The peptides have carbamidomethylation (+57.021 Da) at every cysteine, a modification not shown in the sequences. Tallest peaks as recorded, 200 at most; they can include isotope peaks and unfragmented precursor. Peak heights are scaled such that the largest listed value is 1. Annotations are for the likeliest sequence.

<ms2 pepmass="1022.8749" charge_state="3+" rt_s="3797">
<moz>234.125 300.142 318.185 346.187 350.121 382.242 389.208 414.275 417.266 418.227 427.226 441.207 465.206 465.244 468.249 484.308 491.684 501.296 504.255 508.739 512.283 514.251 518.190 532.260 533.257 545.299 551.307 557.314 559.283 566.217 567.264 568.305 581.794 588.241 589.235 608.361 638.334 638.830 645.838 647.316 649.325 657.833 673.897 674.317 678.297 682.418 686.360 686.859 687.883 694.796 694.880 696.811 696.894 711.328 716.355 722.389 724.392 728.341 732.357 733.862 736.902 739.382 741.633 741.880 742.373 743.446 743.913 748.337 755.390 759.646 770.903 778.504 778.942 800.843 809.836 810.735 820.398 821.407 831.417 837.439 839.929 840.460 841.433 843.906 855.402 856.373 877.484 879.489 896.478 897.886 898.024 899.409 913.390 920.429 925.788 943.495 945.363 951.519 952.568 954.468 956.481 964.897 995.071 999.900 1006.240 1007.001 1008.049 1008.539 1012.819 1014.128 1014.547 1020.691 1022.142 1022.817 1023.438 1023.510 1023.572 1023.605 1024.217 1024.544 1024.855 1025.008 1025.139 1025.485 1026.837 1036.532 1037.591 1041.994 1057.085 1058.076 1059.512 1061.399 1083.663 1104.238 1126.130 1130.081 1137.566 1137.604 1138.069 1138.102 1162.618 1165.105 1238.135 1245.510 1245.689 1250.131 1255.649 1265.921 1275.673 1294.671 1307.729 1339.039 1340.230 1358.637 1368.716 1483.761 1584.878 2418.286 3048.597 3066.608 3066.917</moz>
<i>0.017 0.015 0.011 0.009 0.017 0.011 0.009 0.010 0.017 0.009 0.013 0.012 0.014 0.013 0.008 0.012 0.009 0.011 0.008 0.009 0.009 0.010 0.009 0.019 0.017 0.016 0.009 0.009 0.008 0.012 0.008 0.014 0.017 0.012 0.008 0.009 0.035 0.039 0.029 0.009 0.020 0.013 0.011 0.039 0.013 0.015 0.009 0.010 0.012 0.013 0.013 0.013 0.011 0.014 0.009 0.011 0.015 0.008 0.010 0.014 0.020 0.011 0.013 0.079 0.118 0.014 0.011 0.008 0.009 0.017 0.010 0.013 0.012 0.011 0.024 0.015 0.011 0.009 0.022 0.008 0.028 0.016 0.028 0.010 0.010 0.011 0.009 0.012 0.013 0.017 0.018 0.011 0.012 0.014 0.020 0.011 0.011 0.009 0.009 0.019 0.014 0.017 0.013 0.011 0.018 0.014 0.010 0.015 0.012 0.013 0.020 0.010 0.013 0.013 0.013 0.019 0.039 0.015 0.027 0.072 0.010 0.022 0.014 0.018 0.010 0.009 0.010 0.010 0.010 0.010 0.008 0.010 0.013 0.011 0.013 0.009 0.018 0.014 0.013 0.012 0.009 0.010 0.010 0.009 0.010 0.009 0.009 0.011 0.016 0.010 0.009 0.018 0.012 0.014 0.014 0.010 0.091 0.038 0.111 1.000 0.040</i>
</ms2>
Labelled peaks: 389.208: y4, 954.468: y10, 657.833: y13++ +FNV, 741.880: y15++ +PA, 839.929: y17++ +PV, 896.478: y18++ +L, 2418.286: y24, 465.206: b4, 649.325: b6 +LA, 820.398: b8 +GN, 532.260: b10++ +KD, 581.794: b11++ +V, 1275.673: b12 +I, 638.334: b12++, 694.880: b13++ +L, 1584.878: b15 +PV, 1057.085: b20++, 1036.532: y11-NH3, 831.417: y17-NH3++, 686.360: b13-NH3++, 3066.608: prec, 686.859: b13-NH3++ 13C, 821.407: b8 13C
First choice: [Formyl]-HIADLAGNKDVILPVPAFNVINGGSHAGNK, outside chance

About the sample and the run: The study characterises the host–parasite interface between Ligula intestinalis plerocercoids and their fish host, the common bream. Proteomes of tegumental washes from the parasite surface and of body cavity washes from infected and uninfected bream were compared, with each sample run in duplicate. Sample conditions: extract: PBS wash with protease inhibitors. The protein sample was treated with trypsin for digestion. What were the spectra measured on? timsTOF Pro.